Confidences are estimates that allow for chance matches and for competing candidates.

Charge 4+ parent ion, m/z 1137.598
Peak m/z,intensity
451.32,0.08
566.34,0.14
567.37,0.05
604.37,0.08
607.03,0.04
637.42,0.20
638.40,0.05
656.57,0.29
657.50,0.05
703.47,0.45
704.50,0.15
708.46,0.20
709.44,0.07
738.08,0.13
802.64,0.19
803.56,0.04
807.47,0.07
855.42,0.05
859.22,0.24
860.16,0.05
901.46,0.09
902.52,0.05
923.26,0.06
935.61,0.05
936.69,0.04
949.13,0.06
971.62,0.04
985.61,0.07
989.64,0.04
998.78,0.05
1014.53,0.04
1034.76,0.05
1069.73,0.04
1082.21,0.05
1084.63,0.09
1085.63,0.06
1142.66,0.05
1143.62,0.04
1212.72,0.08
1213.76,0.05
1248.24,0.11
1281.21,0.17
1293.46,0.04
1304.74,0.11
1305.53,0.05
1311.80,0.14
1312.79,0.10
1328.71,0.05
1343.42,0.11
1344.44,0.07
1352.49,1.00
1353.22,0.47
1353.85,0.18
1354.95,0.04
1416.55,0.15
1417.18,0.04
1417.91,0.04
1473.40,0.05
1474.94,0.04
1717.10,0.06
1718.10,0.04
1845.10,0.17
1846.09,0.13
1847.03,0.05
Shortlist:
1. [+304.2071]-AIDVPGQVQVYELQPSNLEADQPLQAIMEMGAVAADK[+304.2071] (0.90)
Mods: a TMTpro tag on the N-terminus and a TMTpro tag on K37
Chemical formula: C187[13C]14H326N46[15N]4O64S2
Monoisotopic mass: 4546.3584 Da
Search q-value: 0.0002
Protein's organism: Homo sapiens
Residues the ladder does not order: A1-D3, P5-Q7, P15-E19, A20-M30, G31-A32
Ions assigned: y(1) 451.32 | y(2) 566.34 | y(3) 637.42 | y(4) 708.46 | y(5) 807.47 | y(7) 935.61 | y(18) 2+ 1082.21 | y(23) 2+ 1352.49 | y(24) 2+ 1416.55 | b(3) 604.37 | b(4) 703.47 | b(7) 985.61 | b(8) 1084.63 | b(9) 1212.72 | b(10) 1311.80 | b(10) 2+ 656.57 | b(11) 1474.94 | b(11) 2+ 738.08 | b(12) 2+ 802.64 | b(13) 1717.10 | b(13) 2+ 859.22 | b(14) 1845.10 | y(23)-H2O 2+ 1343.42 | y(2) M+1 567.37 | y(3) M+1 638.40 | b(4) M+1 704.50 | y(4) M+1 709.44 | y(7) M+1 936.69 | b(8) M+1 1085.63 | b(9) M+1 1213.76 | b(10) M+1 1312.79 | b(13) M+1 1718.10

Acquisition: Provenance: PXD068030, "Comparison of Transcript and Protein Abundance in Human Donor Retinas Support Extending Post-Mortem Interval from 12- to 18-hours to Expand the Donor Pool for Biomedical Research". The biological source of the sample is Homo sapiens. Sample conditions: material: retina (macular punch inferior to fovea); mixed in multiplex: post-mortem interval 12 h and 18 h, 7 donors; fraction: high pH fraction 29% acetonitrile. For digestion, trypsin was used. Note that the data were acquired on Orbitrap Eclipse with CID fragmentation. Fragment masses are of low resolution, good to about 0.5 m/z.